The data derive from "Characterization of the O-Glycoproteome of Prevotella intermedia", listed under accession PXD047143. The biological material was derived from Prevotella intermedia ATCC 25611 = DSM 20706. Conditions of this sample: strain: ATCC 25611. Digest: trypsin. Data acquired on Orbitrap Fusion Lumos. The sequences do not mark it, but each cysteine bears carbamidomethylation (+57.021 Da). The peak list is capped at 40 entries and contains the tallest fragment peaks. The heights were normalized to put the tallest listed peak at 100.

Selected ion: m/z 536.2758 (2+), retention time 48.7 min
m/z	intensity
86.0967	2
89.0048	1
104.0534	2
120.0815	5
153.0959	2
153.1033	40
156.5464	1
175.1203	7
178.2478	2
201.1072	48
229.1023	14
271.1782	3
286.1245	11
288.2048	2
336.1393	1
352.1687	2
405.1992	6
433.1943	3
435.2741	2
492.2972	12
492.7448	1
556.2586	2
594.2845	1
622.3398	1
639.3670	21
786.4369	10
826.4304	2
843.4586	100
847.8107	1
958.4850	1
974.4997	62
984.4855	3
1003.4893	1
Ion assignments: 86.0967 immonium L/I, 104.0534 immonium M, 120.0815 immonium F, 175.1203 y1, 201.1072 a2, 229.1023 b2, 271.1782 y2-NH3, 286.1245 b3, 288.2048 y2, 336.1393 internal MGF, 352.1687 internal GFF, 405.1992 a4, 433.1943 b4, 435.2741 y3, 492.2972 y4, 622.3398 y5-NH3, 639.3670 y5, 786.4369 y6, 826.4304 y7-NH3, 843.4586 y7, 974.4997 y8
What it could be:
- PMGFFGFIR - 99%
Modified residues: none | Matched intensity: 85% | Cleavage: one end was not made by the enzyme